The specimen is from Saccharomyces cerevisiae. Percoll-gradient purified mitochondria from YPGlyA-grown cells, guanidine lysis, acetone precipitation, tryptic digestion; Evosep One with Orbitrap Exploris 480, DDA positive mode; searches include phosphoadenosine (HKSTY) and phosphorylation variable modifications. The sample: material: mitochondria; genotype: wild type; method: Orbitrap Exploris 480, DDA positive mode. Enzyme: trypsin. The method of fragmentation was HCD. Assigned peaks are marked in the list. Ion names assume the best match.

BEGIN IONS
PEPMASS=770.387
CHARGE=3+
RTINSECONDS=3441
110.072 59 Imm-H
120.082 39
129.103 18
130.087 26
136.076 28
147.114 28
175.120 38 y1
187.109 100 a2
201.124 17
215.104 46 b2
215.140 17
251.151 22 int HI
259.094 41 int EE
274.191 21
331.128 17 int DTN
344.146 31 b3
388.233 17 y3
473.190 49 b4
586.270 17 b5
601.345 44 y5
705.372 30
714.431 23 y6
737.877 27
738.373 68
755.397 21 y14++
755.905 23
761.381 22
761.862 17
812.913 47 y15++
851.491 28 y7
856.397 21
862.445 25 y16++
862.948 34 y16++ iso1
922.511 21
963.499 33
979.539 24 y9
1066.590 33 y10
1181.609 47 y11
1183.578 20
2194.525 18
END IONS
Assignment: DVEELVDTNLDSGAHINVVNR
P(correct): 99%
Alternatives: none close
PTMs: none
Formula: C96H157N29O37
Monoisotopic mass: 2308.1295 Da
Intensity explained: 61%
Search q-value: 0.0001
Neutral mass: 2308.139 Da
Order not shown by the fragments: D1-V2, T8-L10, G13-A14, N17-V18, V19-N20